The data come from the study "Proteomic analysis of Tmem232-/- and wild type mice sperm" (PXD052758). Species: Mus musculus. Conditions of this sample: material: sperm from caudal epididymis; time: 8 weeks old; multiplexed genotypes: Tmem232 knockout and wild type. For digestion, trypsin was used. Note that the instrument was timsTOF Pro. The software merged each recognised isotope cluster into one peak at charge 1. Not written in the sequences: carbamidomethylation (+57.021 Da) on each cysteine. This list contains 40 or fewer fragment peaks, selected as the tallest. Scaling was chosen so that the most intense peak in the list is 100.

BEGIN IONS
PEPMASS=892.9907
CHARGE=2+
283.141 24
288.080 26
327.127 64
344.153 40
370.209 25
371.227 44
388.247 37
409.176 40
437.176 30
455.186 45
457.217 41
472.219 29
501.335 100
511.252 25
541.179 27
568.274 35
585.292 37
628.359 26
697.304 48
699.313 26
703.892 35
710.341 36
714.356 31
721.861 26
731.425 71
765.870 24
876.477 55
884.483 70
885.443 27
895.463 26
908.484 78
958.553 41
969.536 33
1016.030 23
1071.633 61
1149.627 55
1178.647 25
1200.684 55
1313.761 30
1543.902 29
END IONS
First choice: QNTQLELNITELLQK
ID confidence: near certain, 99%
Next best: n/a
Calculated monoisotopic mass: 1783.9680 Da | Mass error: -0.6 ppm | Matched intensity: 51% | Backbone bonds with an ion: 8 of 14 | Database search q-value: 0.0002 | Protein match: Cilia- and flagella-associated protein 57 (Cfap57, Q9D180) | Location: 1013-1027 | Organism: Mus musculus | Order not fixed by the main ion series: Q1-T3, N8-I9, T10-E11, L13-K15
What each peak is: b3-NH3 (327.127), b3 (344.153), y3-NH3 (371.227), y3 (388.247), b4-NH3 (455.186), b4 (472.219), y4 (501.335), b5-NH3 (568.274), b5 (585.292), b6-NH3 (697.304), y6 (731.425), parent-NH3++ (884.483), y8 (958.553), y9 (1071.633), y10 (1200.684), y11 (1313.761)